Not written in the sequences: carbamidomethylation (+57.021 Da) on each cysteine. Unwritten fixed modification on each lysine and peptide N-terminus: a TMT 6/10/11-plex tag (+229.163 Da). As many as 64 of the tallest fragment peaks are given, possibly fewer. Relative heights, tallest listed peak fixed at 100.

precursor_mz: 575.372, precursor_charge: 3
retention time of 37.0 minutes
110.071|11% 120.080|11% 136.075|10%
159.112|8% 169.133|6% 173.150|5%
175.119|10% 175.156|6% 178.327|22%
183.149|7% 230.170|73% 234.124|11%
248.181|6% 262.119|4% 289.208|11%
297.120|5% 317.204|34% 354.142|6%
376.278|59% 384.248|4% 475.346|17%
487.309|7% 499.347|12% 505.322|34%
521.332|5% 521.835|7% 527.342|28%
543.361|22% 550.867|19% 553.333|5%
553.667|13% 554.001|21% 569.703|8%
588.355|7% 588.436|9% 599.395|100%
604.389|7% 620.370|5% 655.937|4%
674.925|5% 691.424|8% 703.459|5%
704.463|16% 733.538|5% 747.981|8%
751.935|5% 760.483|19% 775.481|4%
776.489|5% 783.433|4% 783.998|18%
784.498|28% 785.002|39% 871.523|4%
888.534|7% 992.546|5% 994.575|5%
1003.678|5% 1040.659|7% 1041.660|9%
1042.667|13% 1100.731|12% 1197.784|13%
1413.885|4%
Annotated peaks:
- 376.278: y1
- 733.538: y2
- 1003.678: y5
- 1100.731: y6
- 550.867: y6 2+
- 1197.784: y7
- 599.395: y7 2+
- 655.937: y8 2+
- 704.463: y9 2+
- 317.204: b1
- 527.342: b3
- 674.925: b9 2+
- 289.208: a1
- 499.347: a3
- 569.703: parent-NH3 3+
- 230.170: whole tag
Suggested sequence: SPLPPGNVKK [0.99]
Mods: only the fixed ones
Molecular formula: C71[13C]12H141N16[15N]3O19
Theoretical neutral mass: 1723.0965 Da
Explained intensity: 45%
Bond coverage: 7 of 9
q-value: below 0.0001
Organism: Homo sapiens
Order not fixed by the main ion series: G6-V8

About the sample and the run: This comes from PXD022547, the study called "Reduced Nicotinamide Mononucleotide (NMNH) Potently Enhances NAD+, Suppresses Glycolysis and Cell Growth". The sample was obtained from Homo sapiens. Conditions of this sample: material: cultured cells. Proteolysis was carried out with trypsin. The instrument was Orbitrap Fusion Lumos, and the fragmentation method was HCD.